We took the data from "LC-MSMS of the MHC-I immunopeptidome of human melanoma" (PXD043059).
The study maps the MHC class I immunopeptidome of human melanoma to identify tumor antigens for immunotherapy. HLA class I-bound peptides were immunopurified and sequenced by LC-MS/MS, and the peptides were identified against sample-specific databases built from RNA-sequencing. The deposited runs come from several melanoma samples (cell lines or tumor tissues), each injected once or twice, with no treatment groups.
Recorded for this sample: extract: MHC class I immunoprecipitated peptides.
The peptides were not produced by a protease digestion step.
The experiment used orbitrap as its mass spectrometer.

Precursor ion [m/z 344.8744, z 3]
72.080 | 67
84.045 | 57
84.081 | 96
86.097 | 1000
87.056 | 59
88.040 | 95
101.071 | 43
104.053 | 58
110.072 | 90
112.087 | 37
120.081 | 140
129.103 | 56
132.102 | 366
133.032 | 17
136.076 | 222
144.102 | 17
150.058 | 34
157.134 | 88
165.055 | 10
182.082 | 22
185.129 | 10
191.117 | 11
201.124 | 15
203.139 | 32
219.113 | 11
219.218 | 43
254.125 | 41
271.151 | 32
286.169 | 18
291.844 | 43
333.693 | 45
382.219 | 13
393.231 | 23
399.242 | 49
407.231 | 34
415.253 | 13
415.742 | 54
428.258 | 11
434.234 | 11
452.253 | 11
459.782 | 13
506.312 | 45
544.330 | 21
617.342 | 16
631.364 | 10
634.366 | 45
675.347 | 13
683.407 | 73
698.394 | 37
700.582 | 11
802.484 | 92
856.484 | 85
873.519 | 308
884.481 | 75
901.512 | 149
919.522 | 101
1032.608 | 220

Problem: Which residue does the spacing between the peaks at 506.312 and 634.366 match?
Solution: The distance between the peaks is 128.054, which fits the residue mass of glutamine (Q), 128.059.

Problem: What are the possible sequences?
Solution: {"NRKQRFAL": "secure"}

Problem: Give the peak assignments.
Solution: 132.102 y1 | 203.139 y2 | 506.312 y4 | 634.366 y5 | 459.782 y7^2 | 271.151 b2 | 399.242 b3 | 683.407 b5 | 415.742 b6^2 | 901.512 b7 | 185.129 y2-H2O | 617.342 y5-NH3 | 254.125 b2-NH3 | 382.219 b3-NH3 | 333.693 b5-NH3^2 | 407.231 b6-NH3^2 | 884.481 b7-NH3 | 87.056 a1 | 873.519 a7 | 1032.608 precursor | 191.117 int. FA-CO | 219.113 int. FA | 84.045 imm. Q-NH3 | 84.081 imm. K-NH3 | 86.097 imm. L/I | 101.071 imm. Q | 112.087 imm. R-NH3 | 120.081 imm. F